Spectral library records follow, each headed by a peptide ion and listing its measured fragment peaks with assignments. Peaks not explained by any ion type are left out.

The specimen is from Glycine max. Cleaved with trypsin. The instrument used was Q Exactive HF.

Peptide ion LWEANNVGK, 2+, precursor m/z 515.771
BEGIN PEAKS
Masse 86.097 Int. 100 immonium L/I
Masse 84.081 Int. 50 immonium K-NH3
Masse 129.102 Int. 42 y1-H2O
Masse 272.175 Int. 40 a2
Masse 159.092 Int. 28 immonium W
Masse 731.368 Int. 27 y7
Masse 147.113 Int. 18 y1
Masse 72.082 Int. 17 immonium V
Masse 204.134 Int. 17 y2
Masse 300.170 Int. 16 b2
Masse 602.324 Int. 14 y6
Masse 130.086 Int. 12 y1-NH3
Masse 303.203 Int. 9 y3
Masse 713.356 Int. 7 y7-H2O
Masse 531.291 Int. 6 y5
Masse 417.244 Int. 6 y4
Masse 229.094 Int. 6 internal-NN
Masse 714.344 Int. 5 y7-NH3
Masse 186.123 Int. 5 y2-H2O
Masse 300.130 Int. 5 internal-ANN
Masse 429.171 Int. 5 internal-EANN
Masse 102.056 Int. 4 immonium E
Masse 917.437 Int. 4 y8
Masse 84.045 Int. 4 immonium E-H2O
Masse 101.108 Int. 3 immonium K
Masse 87.056 Int. 3 immonium N
Masse 316.130 Int. 3 internal-WE
END PEAKS
Posterior probability: 99%

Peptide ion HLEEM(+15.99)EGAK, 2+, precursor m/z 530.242
BEGIN PEAKS
Masse 110.071 Int. 100 immonium H
Masse 223.155 Int. 48 a2
Masse 251.150 Int. 39 b2
Masse 147.112 Int. 30 y1
Masse 129.102 Int. 26 y1-H2O
Masse 745.334 Int. 21 y7-CH4SO
Masse 84.081 Int. 19 immonium K-NH3
Masse 130.086 Int. 15 y1-NH3
Masse 86.097 Int. 11 immonium L/I
Masse 275.171 Int. 11 y3
Masse 498.240 Int. 10 precursor-CH4SO^2
Masse 858.412 Int. 9 y8-CH4SO
Masse 404.212 Int. 6 y4
Masse 386.205 Int. 5 y4-H2O
Masse 187.070 Int. 4 internal-EG
Masse 809.331 Int. 4 y7
Masse 380.193 Int. 3 b3
Masse 102.055 Int. 3 immonium E
END PEAKS
Posterior probability: 99%

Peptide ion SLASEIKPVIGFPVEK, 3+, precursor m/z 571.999
BEGIN PEAKS
Masse 173.128 Int. 100 a2
Masse 129.102 Int. 33 y1-H2O
Masse 472.277 Int. 33 y4
Masse 201.123 Int. 29 b2
Masse 985.571 Int. 28 y9
Masse 270.108 Int. 18 internal-ASE-H2O
Masse 288.119 Int. 15 internal-ASE
Masse 120.081 Int. 14 immonium F
Masse 676.365 Int. 12 y6
Masse 197.128 Int. 10 internal-PV
Masse 789.451 Int. 9 y7
Masse 258.145 Int. 9 y2-H2O
Masse 276.155 Int. 9 y2
Masse 169.133 Int. 8 internal-PV-CO
Masse 217.081 Int. 7 internal-SE
Masse 326.171 Int. 7 internal-PVE
Masse 147.113 Int. 6 y1
Masse 242.186 Int. 6 internal-IK
Masse 514.301 Int. 5 internal-PVIGF
Masse 401.206 Int. 5 internal-LASE
Masse 1113.668 Int. 5 y10
Masse 130.086 Int. 4 y1-NH3
Masse 159.076 Int. 4 internal-AS
Masse 619.342 Int. 4 y5
Masse 272.159 Int. 3 b3
Masse 141.066 Int. 3 internal-AS-H2O
Masse 757.428 Int. 3 y14^2
Masse 557.338 Int. 3 y10^2
Masse 367.234 Int. 3 internal-PVIG
Masse 330.167 Int. 3 internal-SEI
Masse 454.268 Int. 2 y4-H2O
Masse 888.526 Int. 2 y8
Masse 310.214 Int. 2 internal-PVI
Masse 157.133 Int. 2 internal-LA-CO
Masse 375.225 Int. 2 y3
Masse 302.151 Int. 2 internal-GFP
Masse 199.071 Int. 2 internal-SE-H2O
Masse 1226.762 Int. 2 y11
Masse 185.128 Int. 2 internal-LA
Masse 131.081 Int. 2 internal-AS-CO
END PEAKS
Posterior probability: 98%

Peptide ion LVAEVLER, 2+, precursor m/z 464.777
BEGIN PEAKS
Masse 86.097 Int. 100 immonium L/I
Masse 185.165 Int. 44 a2
Masse 72.082 Int. 41 immonium V
Masse 716.392 Int. 30 y6
Masse 175.119 Int. 15 y1
Masse 213.160 Int. 12 b2
Masse 84.045 Int. 8 immonium E-H2O
Masse 516.315 Int. 7 y4
Masse 143.118 Int. 7 internal-VA-CO
Masse 102.055 Int. 7 immonium E
Masse 201.087 Int. 6 internal-AE
Masse 645.356 Int. 6 y5
Masse 171.113 Int. 4 internal-VA
Masse 173.092 Int. 4 internal-AE-CO
Masse 300.156 Int. 3 internal-VAE
Masse 815.460 Int. 3 y7
Masse 417.246 Int. 3 y3
Masse 158.092 Int. 2 y1-NH3
Masse 215.140 Int. 2 internal-LE-CO
Masse 400.219 Int. 2 y3-NH3
Masse 243.134 Int. 2 internal-LE
Masse 287.136 Int. 2 y2-NH3
END PEAKS
Posterior probability: 99%

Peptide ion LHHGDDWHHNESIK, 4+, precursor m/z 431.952
BEGIN PEAKS
Masse 130.086 Int. 100 y1-NH3
Masse 129.102 Int. 92 y1-H2O
Masse 251.150 Int. 91 b2
Masse 147.113 Int. 87 y1
Masse 425.141 Int. 70 internal-HGDD
Masse 159.091 Int. 56 immonium W
Masse 727.370 Int. 40 y6
Masse 590.314 Int. 31 y5
Masse 223.155 Int. 30 a2
Masse 313.113 Int. 27 internal-NES-H2O
Masse 468.182 Int. 24 internal-HNES
Masse 388.209 Int. 22 b3
Masse 310.114 Int. 21 internal-HGD
Masse 347.229 Int. 21 y3
Masse 260.196 Int. 19 y2
Masse 381.151 Int. 16 internal-HNE
Masse 370.199 Int. 16 b3-H2O
Masse 447.173 Int. 16 internal-HHGD
Masse 364.190 Int. 14 y6^2
Masse 331.125 Int. 14 internal-NES
Masse 363.143 Int. 13 internal-HNE-H2O
Masse 675.285 Int. 11 b6
Masse 458.263 Int. 10 y4-H2O
Masse 476.273 Int. 10 y4
END PEAKS
Posterior probability: 99%